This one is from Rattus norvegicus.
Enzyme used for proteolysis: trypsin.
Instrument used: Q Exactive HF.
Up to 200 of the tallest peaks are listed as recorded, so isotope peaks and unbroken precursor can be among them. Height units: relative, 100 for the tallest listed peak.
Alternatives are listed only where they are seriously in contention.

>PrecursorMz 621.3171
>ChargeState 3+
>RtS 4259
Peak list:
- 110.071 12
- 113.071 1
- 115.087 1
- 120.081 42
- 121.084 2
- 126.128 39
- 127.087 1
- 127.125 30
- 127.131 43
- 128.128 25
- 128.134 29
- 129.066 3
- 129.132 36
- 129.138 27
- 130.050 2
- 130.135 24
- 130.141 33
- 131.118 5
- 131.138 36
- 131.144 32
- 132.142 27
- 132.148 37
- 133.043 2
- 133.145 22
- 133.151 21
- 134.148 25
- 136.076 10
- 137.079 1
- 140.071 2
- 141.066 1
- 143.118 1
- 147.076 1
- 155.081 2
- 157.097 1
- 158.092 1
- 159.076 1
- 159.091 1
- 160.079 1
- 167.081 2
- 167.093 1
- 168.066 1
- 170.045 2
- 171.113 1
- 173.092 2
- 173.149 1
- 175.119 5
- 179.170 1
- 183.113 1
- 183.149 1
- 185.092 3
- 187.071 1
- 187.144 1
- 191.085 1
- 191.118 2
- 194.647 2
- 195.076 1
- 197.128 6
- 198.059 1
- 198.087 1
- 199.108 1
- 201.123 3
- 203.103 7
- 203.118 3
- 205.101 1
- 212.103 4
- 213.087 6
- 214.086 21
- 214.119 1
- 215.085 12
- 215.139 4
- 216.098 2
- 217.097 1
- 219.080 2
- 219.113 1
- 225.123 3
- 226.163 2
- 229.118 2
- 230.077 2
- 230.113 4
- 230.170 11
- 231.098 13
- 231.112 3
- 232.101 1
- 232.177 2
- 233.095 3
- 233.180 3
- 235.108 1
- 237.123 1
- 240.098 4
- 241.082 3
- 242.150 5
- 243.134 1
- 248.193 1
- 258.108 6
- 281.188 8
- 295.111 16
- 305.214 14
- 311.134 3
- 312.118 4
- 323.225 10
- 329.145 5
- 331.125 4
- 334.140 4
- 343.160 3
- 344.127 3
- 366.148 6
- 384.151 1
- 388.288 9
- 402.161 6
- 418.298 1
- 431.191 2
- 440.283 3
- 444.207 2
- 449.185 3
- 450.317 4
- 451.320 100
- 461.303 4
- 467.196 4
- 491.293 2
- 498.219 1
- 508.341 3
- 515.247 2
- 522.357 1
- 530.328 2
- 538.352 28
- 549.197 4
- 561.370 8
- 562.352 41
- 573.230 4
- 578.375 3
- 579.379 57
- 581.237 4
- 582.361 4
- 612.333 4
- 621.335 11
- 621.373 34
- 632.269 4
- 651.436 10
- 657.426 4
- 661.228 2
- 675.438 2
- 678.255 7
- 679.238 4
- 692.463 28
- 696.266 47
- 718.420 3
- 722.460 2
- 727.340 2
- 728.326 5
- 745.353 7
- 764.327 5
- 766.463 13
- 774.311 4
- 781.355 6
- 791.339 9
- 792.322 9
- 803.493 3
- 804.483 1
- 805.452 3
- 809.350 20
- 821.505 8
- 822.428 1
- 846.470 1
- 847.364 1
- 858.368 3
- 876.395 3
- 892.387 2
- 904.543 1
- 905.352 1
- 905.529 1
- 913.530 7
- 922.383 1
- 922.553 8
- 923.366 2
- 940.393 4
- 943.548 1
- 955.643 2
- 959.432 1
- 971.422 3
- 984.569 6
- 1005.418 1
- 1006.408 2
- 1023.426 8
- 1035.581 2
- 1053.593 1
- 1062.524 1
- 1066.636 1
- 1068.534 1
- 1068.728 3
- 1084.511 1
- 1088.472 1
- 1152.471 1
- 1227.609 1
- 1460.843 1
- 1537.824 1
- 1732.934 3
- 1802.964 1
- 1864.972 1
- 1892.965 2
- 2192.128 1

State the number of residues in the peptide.
The peptide has 13 residues.

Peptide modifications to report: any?
Yes. To be listed: oxidation on M2 and a TMTpro tag on K13.

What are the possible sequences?
FM(ox)ATNDLMTELQK(tmtpro)
P(correct): 99%

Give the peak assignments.
451.32 is y1, 579.38 is y2, 696.27 is b6, 127.13 is reporter ion, 120.08 is imm(F), 562.35 is y2-NH3, 126.13 is reporter ion, 132.15 is reporter ion, 131.14 is reporter ion, 129.13 is reporter ion, 130.14 is reporter ion, 131.14 is reporter ion, 127.13 is reporter ion, 128.13 is reporter ion, 692.46 is y3, 129.14 is reporter ion, 132.14 is reporter ion, 128.13 is reporter ion, 134.15 is reporter ion, 130.14 is reporter ion, 133.15 is reporter ion, 133.15 is reporter ion, 809.35 is b7, 295.11 is b2, 305.21 is whole tag, 231.10 is int(TE), 215.09 is int(MT-H2O), 792.32 is b7-NH3, 791.34 is b7-H2O, 1023.43 is b9-H2O, 922.55 is y5, 821.51 is y4, 561.37 is y2-H2O, 745.35 is b7-CH4SO, 678.26 is b6-H2O, 203.10 is int(TE-CO), 366.15 is b3, 781.36 is a7, 402.16 is int(ATND), 213.09 is int(TE-H2O), 242.15 is int(LQ), 679.24 is b6-NH3, 467.20 is b4, 632.27 is b6-CH4SO, 215.14 is int(EL-CO), 940.39 is b8, 581.24 is b5, 331.13 is int(TND), 343.16 is int(NDL), 201.12 is int(DL-CO), 225.12 is int(EL-H2O), 231.11 is b2-CH4SO, 803.49 is y4-H2O, 233.10 is int(MT), 449.19 is b4-H2O, 876.40 is b8-CH4SO, 226.16 is y1++, 219.08 is int(M(ox)A), 155.08 is int(AT-H2O), 230.08 is int(ND), 121.08 is imm(F) isotope, 675.44 is y3-NH3, 923.37 is b8-NH3, 229.12 is int(DL), 444.21 is int(TNDL), 216.10 is int(TN), 1035.58 is y6-H2O, 173.09 is int(AT), 1053.59 is y6, 922.38 is b8-H2O, 804.48 is y4-NH3, 905.53 is y5-NH3, 205.10 is int(MT-CO), 198.09 is int(TN-H2O), 243.13 is int(EL), 191.09 is int(M(ox)A-CO), 904.54 is y5-H2O, 232.10 is int(TE) isotope, 1152.47 is b10-H2O

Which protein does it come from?
Cullin-associated NEDD8-dissociated protein 1 (Cand1, P97536), residues 24 to 36.